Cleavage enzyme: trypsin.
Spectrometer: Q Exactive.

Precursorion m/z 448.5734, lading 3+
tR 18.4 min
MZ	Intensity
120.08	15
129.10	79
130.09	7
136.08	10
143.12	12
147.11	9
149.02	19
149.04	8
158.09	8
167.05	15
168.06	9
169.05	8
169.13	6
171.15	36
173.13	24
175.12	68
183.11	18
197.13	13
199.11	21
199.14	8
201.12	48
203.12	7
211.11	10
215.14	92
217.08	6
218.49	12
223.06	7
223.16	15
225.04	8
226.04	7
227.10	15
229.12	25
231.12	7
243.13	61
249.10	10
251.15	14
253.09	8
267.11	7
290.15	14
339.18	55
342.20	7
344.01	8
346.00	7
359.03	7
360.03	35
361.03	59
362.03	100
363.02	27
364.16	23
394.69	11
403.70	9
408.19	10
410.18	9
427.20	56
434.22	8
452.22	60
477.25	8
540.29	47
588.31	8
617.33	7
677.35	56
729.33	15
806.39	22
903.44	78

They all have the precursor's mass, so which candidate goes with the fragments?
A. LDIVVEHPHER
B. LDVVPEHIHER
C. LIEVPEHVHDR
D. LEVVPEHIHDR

Option D. Totals of matched b and y ions: 5 for A, 2 for B, 3 for C and 12 for D.

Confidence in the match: 99%
Labelled peaks: 175.12 [y1] | 290.15 [y2] | 427.20 [y3] | 540.29 [y4] | 677.35 [y5] | 339.18 [y5^2] | 806.39 [y6] | 403.70 [y6^2] | 903.44 [y7] | 452.22 [y7^2] | 243.13 [b2] | 342.20 [b3] | 158.09 [y1-NH3] | 410.18 [y3-NH3] | 394.69 [y6-H2O^2] | 215.14 [a2] | 169.13 [int(VP-CO)] | 171.15 [int(VV-CO)] | 197.13 [int(VP)] | 199.11 [int(PE-CO)] | 199.14 [int(VV)] | 201.12 [int(EV-CO)] | 211.11 [int(EV-H2O)] | 223.16 [int(HI-CO)] | 227.10 [int(PE)] | 229.12 [int(EV)] | 249.10 [int(EH-H2O)] | 251.15 [int(HI)] | 253.09 [int(HD)] | 267.11 [int(EH)] | 364.16 [int(PEH)] | 477.25 [int(PEHI)] | 729.33 [int(PEHIHD)]